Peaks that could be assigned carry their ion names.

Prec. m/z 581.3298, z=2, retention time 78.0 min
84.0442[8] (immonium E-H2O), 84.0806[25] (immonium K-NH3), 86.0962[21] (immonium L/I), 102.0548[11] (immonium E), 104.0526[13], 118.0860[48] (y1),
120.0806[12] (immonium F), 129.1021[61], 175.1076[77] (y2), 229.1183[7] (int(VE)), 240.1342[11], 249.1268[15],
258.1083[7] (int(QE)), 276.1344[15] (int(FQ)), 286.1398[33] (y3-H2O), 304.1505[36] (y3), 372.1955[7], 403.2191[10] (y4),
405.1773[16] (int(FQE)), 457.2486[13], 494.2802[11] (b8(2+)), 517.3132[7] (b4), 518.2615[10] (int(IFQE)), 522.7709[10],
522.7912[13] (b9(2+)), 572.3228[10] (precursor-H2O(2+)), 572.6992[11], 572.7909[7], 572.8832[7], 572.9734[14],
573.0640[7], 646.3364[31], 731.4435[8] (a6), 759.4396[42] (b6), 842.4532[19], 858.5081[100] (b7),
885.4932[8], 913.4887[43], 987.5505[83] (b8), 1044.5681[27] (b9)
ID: KIFQELVEGV
ID confidence: almost certain
Mods: none; Formula: C54H88N12O16; Monoisotopic mass: 1160.6441 Da; Precursor error: +0.8 ppm; Share of listed intensity explained: 70%; Protein: Eukaryotic translation initiation factor 2-alpha kinase 1 (EIF2AK1, Q9BQI3); Measured neutral mass: 1160.645 Da; Order taken from the database: K1-Q4, E5-L6

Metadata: Species of origin: Homo sapiens. Digestion: none; peptides measured without protease treatment. Data were collected with HCD fragmentation on Orbitrap Fusion.